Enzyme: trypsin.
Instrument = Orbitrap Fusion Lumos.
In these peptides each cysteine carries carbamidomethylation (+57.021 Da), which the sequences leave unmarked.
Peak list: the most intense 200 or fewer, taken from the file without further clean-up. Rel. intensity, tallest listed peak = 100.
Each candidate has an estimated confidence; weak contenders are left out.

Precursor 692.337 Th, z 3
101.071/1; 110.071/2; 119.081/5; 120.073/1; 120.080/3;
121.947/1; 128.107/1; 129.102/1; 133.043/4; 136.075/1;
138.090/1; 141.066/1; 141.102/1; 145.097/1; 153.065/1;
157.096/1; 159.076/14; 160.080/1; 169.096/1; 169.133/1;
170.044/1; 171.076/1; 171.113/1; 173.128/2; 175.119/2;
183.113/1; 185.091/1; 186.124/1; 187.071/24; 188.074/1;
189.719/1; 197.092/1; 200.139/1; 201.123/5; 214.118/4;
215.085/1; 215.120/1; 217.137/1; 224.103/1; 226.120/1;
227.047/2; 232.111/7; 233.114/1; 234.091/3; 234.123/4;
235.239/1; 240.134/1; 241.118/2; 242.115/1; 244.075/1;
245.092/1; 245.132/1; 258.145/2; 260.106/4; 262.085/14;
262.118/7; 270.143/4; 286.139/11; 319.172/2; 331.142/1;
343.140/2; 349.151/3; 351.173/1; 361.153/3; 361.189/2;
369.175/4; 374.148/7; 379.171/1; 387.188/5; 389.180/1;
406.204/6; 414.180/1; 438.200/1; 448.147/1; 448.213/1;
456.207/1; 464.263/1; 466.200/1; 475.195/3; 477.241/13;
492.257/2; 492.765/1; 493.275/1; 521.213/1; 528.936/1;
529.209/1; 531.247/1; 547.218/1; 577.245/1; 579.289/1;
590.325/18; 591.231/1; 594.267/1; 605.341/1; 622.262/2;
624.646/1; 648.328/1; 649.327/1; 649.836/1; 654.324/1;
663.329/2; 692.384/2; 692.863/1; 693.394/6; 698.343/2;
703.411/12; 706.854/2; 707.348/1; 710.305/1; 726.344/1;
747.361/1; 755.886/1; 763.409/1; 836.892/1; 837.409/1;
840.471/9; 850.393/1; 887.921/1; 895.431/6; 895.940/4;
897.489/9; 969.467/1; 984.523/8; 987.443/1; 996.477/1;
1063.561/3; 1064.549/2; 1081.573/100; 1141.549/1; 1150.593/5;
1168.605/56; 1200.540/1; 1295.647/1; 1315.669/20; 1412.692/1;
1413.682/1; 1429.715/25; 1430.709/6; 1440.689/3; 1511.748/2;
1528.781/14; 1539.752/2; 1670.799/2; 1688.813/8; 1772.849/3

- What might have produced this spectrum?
  1. DAVTCVNFSPSGHLLASGSR [confident, 99%]

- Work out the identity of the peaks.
  1081.573 = y(11), 1168.605 = y(12), 1429.715 = y(14), 187.071 = b(2), 1315.669 = y(13), 590.325 = y(6), 1528.781 = y(15), 159.076 = a(2), 262.085 = internal-TC, 477.241 = y(5), 703.411 = y(7), 286.139 = b(3), 840.471 = y(8), 897.489 = y(9), 984.523 = y(10), 1688.813 = y(16), 232.111 = internal-CV-CO, 262.118 = internal-NF, 374.148 = internal-CVN, 406.204 = y(4), 1430.709 = y(14) isotope, 895.431 = y(17)++, 387.188 = b(4), 201.123 = internal-VT, 1150.593 = y(12)-H2O, 260.106 = internal-CV, 214.118 = internal-VN, 234.123 = internal-NF-CO, 369.175 = b(4)-H2O, 895.940 = y(17)++ isotope, 133.043 = C(cam) immonium, 349.151 = internal-NFS, 1772.849 = y(17)-NH3, 234.091 = internal-TC-CO, 475.195 = internal-TCVN, 361.153 = internal-VTC, 1063.561 = y(11)-H2O, 120.080 = F immonium, 706.854 = y(14)-NH3++, 319.172 = y(3), 492.257 = internal-PSGHL, 110.071 = H immonium, 361.189 = internal-VNF, 1511.748 = y(15)-NH3, 173.128 = internal-VT-CO, 1670.799 = y(16)-H2O, 175.119 = y(1), 1064.549 = y(11)-NH3, 258.145 = a(3), 492.765 = y(10)++, 188.074 = b(2) isotope, 529.209 = b(5)-H2O, 185.091 = internal-SP, 183.113 = internal-VT-H2O, 547.218 = b(5), 379.171 = internal-PSGH, 389.180 = y(4)-NH3, 605.341 = internal-PSGHLL, 1412.692 = y(14)-NH3, 331.142 = internal-NFS-H2O, 521.213 = internal-CVNF, 157.096 = internal-SP-CO, 755.886 = y(15)-H2O++, 242.115 = internal-PSG, 224.103 = internal-PSG-H2O, 160.080 = a(2) isotope, 233.114 = internal-CV-CO isotope, 215.120 = internal-VN isotope, 186.124 = internal-VN-CO, 171.113 = internal-AV, 244.075 = internal-TC-H2O

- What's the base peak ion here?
  The m/z 1081.573 peak is y(11), meaning the last 11 residues (PSGHLLASGSR), charge 1+.

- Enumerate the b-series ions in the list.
  b2, b3, b4 and b5.

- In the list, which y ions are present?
  y1, y3, y4, y5, y6, y7, y8, y9, y10, y11, y12, y13, y14, y15, y16 and y17.